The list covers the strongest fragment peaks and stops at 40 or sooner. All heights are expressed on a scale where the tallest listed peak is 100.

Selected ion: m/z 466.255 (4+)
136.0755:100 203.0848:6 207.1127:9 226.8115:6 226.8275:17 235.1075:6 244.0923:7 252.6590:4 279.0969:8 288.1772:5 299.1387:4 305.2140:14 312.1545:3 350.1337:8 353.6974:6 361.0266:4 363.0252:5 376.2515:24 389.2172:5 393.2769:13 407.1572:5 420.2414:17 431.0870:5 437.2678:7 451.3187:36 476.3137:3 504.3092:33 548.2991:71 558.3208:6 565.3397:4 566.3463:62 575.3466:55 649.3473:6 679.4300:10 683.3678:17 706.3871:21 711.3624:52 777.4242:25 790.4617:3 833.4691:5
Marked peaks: Y immonium at 136.0755, AM internal at 203.0848, AY-CO internal at 207.1127, AY internal at 235.1075, DQ internal at 244.0923, YD internal at 279.0969, intact tag at 305.2140, AYD internal at 350.1337, b1 at 376.2515, YDQ internal at 407.1572, y1 at 451.3187, a2 at 476.3137, b2 at 504.3092, b3-NH3 at 558.3208, y2 at 566.3463, b3 at 575.3466, y3 at 679.4300, b4 at 706.3871, b5 at 777.4242, y4-NH3 at 790.4617
Call: [TMTpro]-AQAMAYDQIDK[TMTpro]
Posterior probability: 0.99
Chemical formula: C69[13C]14H134N16[15N]4O25S; Theoretical neutral mass: 1860.9901 Da; Bond coverage: 8 of 10; Organism: Bdellovibrio bacteriovorus; Precursor neutral mass: 1860.991 Da

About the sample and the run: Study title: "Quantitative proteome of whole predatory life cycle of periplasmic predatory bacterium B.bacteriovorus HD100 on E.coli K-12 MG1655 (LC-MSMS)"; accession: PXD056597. Sample species: Bdellovibrio bacteriovorus HD100. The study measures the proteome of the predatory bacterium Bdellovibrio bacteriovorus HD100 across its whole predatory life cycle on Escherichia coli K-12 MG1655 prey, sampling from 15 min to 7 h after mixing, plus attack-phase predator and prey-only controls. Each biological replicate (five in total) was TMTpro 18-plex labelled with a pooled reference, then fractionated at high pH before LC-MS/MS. Sample conditions: strain: HD100 and K-12 MG1655; material: cell pellet; genotype: wild type; medium: Ca/HEPES buffer. The enzyme used for digestion was trypsin. MS/MS acquired on Orbitrap Fusion Lumos.